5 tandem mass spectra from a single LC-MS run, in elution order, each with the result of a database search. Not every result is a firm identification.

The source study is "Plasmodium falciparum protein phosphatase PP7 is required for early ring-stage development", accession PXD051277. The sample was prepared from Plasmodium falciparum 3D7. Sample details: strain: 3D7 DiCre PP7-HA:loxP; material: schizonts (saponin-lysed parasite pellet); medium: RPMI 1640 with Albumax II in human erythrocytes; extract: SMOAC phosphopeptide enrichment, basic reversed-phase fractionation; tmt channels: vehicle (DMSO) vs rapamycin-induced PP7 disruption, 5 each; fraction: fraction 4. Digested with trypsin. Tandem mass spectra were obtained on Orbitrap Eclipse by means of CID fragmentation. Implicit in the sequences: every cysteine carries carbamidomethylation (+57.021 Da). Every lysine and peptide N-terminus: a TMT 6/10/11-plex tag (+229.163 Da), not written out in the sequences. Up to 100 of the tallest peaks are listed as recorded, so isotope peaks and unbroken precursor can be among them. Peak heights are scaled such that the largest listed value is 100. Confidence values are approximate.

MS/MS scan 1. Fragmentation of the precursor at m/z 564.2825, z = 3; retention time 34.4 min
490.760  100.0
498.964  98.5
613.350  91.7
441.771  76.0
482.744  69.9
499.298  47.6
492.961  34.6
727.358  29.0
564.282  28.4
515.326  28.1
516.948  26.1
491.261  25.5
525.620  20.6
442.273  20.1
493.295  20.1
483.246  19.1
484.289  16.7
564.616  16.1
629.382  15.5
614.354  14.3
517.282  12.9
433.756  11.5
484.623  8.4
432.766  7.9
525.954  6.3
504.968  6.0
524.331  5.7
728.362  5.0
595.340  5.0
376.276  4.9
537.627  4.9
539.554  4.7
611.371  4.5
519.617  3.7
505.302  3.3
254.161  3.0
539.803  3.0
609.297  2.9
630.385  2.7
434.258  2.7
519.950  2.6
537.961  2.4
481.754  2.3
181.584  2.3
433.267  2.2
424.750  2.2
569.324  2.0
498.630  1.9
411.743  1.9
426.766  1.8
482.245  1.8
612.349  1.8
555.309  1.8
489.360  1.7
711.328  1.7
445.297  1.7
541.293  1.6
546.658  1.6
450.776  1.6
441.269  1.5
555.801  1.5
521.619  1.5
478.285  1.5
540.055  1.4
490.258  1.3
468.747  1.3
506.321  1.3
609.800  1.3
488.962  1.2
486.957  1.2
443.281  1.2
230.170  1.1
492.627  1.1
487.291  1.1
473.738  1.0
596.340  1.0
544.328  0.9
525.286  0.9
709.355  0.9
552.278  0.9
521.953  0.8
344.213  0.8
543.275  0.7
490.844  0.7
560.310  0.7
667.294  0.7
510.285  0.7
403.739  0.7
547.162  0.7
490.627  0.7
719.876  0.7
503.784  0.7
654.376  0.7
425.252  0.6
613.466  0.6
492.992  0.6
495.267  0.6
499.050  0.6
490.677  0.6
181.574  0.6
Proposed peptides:
1. NVTS[Phospho]PRPSS[Phospho]K (moderate)
2. NVTS[Phospho]PRPS[Phospho]SK (very low)
Species: Plasmodium falciparum
Annotation for the first candidate: 230.170 (intact tag), 254.161 (int PR), 344.213 (b1), 376.276 (y1), 433.756 (b6-H3PO4++), 434.258 (b6-H3PO4++ 13C), 441.771 (y6-H3PO4++), 442.273 (y6-H3PO4++ 13C), 445.297 (y2-H3PO4), 473.738 (b6-H2O++), 481.754 (y6-H2O++), 482.245 (y6-NH3++), 482.744 (b6++), 483.246 (b6++ 13C), 490.760 (y6++), 491.261 (y6++ 13C), 543.275 (y2), 544.328 (b3), 564.282 (parent+++), 564.616 (parent+++ 13C), 609.297 (b9-H3PO4++), 609.800 (b9-H3PO4++ 13C), 613.350 (b4-H3PO4), 614.354 (b4-H3PO4 13C), 629.382 (y4-H3PO4), 630.385 (y4-H3PO4 13C), 709.355 (y4-H2O), 711.328 (b4), 727.358 (y4), 728.362 (y4 13C)

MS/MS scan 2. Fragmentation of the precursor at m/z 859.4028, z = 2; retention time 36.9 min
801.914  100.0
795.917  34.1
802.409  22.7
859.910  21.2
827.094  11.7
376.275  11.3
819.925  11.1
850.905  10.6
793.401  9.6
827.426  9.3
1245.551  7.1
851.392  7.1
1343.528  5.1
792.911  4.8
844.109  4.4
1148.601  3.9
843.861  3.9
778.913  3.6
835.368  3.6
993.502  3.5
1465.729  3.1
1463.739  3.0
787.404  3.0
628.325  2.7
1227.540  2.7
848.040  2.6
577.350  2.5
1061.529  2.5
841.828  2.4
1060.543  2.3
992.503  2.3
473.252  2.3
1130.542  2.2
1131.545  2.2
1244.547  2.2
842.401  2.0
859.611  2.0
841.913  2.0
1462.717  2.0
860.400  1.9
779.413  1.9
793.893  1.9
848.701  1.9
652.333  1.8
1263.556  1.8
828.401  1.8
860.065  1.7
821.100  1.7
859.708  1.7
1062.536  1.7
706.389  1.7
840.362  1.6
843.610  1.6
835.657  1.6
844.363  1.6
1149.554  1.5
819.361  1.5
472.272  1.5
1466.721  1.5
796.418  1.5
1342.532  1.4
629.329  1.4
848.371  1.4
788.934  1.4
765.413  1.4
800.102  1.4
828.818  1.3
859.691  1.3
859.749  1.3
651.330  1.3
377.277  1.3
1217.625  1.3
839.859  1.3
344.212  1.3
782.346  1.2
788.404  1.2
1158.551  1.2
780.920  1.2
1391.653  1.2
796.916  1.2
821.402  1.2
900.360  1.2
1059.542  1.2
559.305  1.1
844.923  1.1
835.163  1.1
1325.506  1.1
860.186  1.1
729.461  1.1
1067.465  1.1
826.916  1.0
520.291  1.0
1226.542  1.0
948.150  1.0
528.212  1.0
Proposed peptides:
1. NQSS[Phospho]NNICDK (high)
Species: Plasmodium falciparum
Annotation: 344.212 (b1), 376.275 (y1), 377.277 (y1 13C), 472.272 (b2), 559.305 (b3), 628.325 (b4-H3PO4), 629.329 (b4-H3PO4 13C), 651.330 (y3), 992.503 (y6), 1061.529 (y7-H3PO4), 1062.536 (y7-H3PO4 13C), 1067.465 (b7), 1244.547 (b9-H3PO4), 1325.506 (b9-NH3), 1342.532 (b9)

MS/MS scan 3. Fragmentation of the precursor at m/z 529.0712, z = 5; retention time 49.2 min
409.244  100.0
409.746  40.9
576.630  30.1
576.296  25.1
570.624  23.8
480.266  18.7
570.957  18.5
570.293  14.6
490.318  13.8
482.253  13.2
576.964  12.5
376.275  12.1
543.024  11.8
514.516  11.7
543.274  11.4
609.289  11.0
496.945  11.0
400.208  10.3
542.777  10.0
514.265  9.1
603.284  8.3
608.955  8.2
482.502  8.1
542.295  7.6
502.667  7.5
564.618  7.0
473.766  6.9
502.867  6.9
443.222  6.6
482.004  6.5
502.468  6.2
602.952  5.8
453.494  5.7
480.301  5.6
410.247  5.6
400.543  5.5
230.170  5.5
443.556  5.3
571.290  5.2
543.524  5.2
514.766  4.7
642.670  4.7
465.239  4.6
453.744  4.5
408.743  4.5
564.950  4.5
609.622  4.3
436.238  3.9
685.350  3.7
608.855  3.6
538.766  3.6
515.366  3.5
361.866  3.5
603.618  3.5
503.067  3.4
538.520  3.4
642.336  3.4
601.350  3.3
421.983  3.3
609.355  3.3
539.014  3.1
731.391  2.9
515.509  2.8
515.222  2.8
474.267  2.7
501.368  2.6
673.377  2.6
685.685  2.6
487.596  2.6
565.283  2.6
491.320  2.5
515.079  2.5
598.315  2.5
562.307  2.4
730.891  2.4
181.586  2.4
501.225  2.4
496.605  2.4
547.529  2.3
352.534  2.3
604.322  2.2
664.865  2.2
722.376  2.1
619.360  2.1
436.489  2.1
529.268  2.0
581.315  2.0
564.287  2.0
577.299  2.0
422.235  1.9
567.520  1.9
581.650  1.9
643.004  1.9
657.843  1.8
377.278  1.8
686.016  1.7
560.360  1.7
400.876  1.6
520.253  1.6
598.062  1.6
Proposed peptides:
1. DKDEHDEKGS[Phospho]NENK (very high)
Species: Plasmodium falciparum
Annotation: 230.170 (intact tag), 361.866 (b5+++), 376.275 (y1), 377.278 (y1 13C), 400.208 (b6+++), 400.543 (b6+++ 13C), 400.876 (b6+++ 13C2), 409.244 (b3++), 409.746 (b3++ 13C), 410.247 (b3++ 13C2), 443.222 (b7+++), 443.556 (b7+++ 13C), 473.766 (b4++), 474.267 (b4++ 13C), 490.318 (y2), 491.320 (y2 13C), 520.253 (y9+++), 542.295 (b5++), 562.307 (b8+++), 581.315 (b9+++), 581.650 (b9+++ 13C), 601.350 (y3-H2O), 608.855 (y7-H3PO4++), 608.955 (y11+++), 609.289 (y11+++ 13C), 609.355 (y7-H3PO4++ 13C), 609.622 (y11+++ 13C2), 619.360 (y3), 657.843 (y7++), 673.377 (y8-H3PO4++), 730.891 (y9-H3PO4++), 731.391 (y9-H3PO4++ 13C)

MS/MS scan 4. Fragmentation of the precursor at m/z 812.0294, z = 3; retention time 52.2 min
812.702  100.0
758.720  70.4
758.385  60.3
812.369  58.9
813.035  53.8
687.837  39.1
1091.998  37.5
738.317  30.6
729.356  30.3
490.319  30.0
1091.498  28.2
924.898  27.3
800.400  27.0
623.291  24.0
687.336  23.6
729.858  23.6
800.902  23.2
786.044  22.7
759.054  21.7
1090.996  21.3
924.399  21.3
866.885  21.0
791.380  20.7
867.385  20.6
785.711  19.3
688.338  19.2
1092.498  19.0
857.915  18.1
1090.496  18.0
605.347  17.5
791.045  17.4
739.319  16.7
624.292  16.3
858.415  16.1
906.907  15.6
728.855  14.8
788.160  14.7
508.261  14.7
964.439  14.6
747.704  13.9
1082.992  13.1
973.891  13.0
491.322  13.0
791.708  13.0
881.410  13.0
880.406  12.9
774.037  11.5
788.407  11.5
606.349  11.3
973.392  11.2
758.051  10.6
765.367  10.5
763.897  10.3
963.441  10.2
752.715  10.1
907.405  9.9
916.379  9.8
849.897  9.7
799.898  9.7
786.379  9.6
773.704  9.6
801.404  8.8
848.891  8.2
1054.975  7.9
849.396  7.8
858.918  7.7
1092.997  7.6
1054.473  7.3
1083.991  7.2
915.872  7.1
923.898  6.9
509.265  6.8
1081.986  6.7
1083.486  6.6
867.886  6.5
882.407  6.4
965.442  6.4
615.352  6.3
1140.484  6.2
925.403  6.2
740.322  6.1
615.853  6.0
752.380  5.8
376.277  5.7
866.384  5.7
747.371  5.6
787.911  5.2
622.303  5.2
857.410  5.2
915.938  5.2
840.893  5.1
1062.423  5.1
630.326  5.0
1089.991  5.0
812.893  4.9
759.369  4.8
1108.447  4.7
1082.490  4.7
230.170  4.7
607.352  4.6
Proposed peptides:
1. YDDDKYDT[Phospho]CDDNK (very high)
Species: Plasmodium falciparum
Annotation: 230.170 (intact tag), 376.277 (y1), 490.319 (y2), 491.322 (y2 13C), 508.261 (b2), 509.265 (b2 13C), 605.347 (y3), 606.349 (y3 13C), 607.352 (y3 13C2), 623.291 (b3), 624.292 (b3 13C), 687.336 (b7++), 687.837 (b7++ 13C), 688.338 (b7++ 13C2), 728.855 (b8-H3PO4++), 738.317 (b4), 739.319 (b4 13C), 740.322 (b4 13C2), 799.898 (y9-H3PO4++), 848.891 (y9++), 849.396 (y9++ 13C), 849.897 (y9++ 13C2), 857.410 (y10-H3PO4++), 866.384 (b10-H3PO4++), 880.406 (y5), 881.410 (y5 13C), 882.407 (y5 13C2), 923.898 (b11-H3PO4++), 963.441 (y6-H3PO4)

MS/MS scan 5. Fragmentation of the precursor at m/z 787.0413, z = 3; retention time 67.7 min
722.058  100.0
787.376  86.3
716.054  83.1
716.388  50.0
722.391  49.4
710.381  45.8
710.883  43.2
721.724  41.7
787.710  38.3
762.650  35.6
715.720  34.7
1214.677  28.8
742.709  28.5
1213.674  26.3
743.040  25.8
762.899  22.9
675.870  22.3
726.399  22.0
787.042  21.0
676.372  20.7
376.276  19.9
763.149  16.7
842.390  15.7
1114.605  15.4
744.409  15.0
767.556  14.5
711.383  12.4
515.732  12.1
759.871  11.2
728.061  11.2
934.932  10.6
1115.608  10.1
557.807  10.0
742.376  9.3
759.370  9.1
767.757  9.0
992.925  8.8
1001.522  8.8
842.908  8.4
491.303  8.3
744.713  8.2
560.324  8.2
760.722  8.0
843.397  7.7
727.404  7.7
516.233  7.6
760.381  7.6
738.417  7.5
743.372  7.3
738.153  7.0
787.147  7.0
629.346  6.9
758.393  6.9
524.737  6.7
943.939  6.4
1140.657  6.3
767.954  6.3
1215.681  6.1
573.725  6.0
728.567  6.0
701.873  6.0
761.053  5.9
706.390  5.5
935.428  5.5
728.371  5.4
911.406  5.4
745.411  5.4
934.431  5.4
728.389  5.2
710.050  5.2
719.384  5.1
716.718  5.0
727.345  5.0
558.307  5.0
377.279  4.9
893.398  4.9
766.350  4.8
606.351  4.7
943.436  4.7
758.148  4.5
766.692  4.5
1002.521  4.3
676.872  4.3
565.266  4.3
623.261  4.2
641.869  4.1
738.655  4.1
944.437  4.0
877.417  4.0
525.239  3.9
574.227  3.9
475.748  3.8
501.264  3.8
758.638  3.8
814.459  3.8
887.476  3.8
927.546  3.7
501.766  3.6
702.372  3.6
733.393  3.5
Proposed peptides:
1. NTNLTNNIVHS[Phospho]PSS[Phospho]DK (moderate)
2. NTNLTNNIVHS[Phospho]PS[Phospho]SDK (very low)
Species: Plasmodium falciparum
Annotation for the first candidate: 376.276 (y1), 377.279 (y1 13C), 491.303 (y2), 524.737 (y7-H3PO4++), 525.239 (y7-H3PO4++ 13C), 560.324 (y3-H3PO4), 573.725 (y7++), 574.227 (y7++ 13C), 623.261 (y8++), 675.870 (b10++), 676.372 (b10++ 13C), 676.872 (b10++ 13C2), 710.381 (b11-H3PO4++), 710.883 (b11-H3PO4++ 13C), 711.383 (b11-H3PO4++ 13C2), 744.409 (y5-H3PO4), 745.411 (y5-H3PO4 13C), 759.370 (b11++), 759.871 (b11++ 13C), 787.042 (parent+++), 842.390 (y5), 843.397 (y5 13C), 887.476 (b6), 911.406 (y6-H3PO4), 943.436 (b15-H3PO4++), 943.939 (b15-H3PO4++ 13C), 944.437 (b15-H3PO4++ 13C2), 1001.522 (b7), 1002.521 (b7 13C), 1114.605 (b8), 1115.608 (b8 13C), 1213.674 (b9), 1214.677 (b9 13C), 1215.681 (b9 13C2)